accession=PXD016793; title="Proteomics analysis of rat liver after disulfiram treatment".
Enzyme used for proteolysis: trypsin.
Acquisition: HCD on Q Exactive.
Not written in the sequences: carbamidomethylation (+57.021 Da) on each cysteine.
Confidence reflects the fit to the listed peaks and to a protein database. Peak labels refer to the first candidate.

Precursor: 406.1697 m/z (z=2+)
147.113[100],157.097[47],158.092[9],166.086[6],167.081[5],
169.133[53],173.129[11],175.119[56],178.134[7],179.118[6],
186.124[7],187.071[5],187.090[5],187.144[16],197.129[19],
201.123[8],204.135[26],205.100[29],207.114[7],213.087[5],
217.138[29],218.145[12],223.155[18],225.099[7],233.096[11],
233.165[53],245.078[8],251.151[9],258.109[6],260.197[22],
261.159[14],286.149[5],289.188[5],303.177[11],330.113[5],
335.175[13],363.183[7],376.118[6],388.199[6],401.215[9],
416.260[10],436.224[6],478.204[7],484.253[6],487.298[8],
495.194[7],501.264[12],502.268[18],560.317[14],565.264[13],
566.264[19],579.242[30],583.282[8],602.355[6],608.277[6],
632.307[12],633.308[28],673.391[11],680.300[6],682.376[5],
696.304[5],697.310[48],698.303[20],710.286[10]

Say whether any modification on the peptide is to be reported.
No, none.

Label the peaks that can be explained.
y(1)+ 147.113 | y(2)+ 204.135 | y(3)+ 335.175 | y(5)+ 579.242 | y(6)+ 710.286 | b(2)+ 233.096 | y(2)-H2O+ 186.124 | b(3)-H2O+ 330.113 | a(2)+ 205.100 | int(MDE) 376.118

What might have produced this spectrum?
TMDEMGK [very high, 98%]

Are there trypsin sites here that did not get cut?
It has none.

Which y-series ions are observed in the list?
y1, y2, y3, y5 and y6.

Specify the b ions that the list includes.
b2.